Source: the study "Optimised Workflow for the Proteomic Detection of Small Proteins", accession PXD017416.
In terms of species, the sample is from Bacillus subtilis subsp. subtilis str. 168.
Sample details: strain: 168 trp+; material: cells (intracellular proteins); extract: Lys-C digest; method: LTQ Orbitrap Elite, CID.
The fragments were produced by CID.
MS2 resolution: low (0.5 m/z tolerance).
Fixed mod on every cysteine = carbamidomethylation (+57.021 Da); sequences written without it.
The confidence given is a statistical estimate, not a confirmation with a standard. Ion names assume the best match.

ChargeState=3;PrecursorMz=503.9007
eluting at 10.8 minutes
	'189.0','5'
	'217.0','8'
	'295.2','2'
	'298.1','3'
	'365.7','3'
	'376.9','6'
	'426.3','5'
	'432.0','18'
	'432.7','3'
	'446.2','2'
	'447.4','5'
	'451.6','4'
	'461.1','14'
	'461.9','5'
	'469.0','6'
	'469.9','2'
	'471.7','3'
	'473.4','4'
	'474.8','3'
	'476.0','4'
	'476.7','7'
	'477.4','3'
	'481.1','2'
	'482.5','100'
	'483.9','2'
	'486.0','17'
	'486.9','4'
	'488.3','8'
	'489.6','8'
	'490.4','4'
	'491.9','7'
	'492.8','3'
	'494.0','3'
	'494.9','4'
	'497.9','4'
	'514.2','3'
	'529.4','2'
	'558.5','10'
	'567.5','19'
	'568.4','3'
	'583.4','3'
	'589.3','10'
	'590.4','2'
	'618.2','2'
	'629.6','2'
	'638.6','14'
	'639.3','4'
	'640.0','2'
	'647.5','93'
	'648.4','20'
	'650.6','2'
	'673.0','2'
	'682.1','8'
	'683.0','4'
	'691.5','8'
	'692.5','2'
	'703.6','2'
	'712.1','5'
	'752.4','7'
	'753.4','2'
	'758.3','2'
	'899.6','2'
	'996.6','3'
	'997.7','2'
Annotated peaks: 217.0 [b2], 432.0 [y10³⁺], 461.1 [b7²⁺], 488.3 [y4], 514.2 [b4], 558.5 [y9-H2O²⁺], 567.5 [y9²⁺], 589.3 [y5], 590.4 [y5 13C], 638.6 [y10-H2O²⁺], 647.5 [y10²⁺], 752.4 [y6], 753.4 [y6 13C], 758.3 [b6], 996.6 [y8], 997.7 [y8 13C]
Matches:
- SECHPFYTGRQK: almost certain, 99%
Mods: only the fixed ones | Share of listed intensity explained: 41% | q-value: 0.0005 | Protein match: Large ribosomal subunit protein bL31 (rpmE, Q03223) | Taxon: Bacillus subtilis | Neutral mass: 1508.680 Da | Order not fixed by the main ion series: S1-E2, P5-F6, G9-K12